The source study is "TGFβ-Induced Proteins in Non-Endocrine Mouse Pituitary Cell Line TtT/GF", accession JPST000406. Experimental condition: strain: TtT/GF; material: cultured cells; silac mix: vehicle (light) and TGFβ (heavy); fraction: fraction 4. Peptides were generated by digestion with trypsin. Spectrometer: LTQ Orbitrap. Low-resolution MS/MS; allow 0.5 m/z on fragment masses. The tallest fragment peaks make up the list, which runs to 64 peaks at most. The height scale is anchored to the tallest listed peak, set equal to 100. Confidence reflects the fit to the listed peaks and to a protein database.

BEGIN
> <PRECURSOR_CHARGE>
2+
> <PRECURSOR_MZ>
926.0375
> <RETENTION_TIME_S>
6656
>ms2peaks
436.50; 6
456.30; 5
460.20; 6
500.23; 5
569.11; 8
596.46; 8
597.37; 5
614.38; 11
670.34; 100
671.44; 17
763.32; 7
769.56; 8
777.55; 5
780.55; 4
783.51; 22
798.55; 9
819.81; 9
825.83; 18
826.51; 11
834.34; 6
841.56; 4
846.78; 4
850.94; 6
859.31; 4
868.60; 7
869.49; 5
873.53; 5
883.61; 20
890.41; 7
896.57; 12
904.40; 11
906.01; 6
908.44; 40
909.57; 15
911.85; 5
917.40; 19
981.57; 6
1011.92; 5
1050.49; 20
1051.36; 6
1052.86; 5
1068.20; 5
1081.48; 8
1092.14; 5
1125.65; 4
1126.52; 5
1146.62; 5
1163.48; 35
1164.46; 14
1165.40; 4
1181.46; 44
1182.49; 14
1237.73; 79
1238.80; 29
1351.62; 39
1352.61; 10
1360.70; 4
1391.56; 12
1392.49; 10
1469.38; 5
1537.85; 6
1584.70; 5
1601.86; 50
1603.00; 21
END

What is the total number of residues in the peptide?
The peptide has 16 residues.

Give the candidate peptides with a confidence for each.
TVLWNPEDLIPLPIPK[Label:13C(6)] (firm)

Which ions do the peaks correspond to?
* 460.20 = y4
* 670.34 = y6
* 783.51 = y7
* 896.57 = y8
* 1237.73 = y11
* 1351.62 = y12
* 1537.85 = y13
* 769.56 = y13^2
* 825.83 = y14^2
* 500.23 = b4
* 614.38 = b5
* 1181.46 = b10
* 1391.56 = b12
* 1601.86 = b14
* 596.46 = b5-H2O
* 1050.49 = b9-H2O
* 1163.48 = b10-H2O
* 1584.70 = b14-NH3
* 671.44 = y6 13C
* 1164.46 = b10-H2O 13C
* 1182.49 = b10 13C
* 1238.80 = y11 13C
* 1352.61 = y12 13C
* 1392.49 = b12 13C
* 1603.00 = b14 13C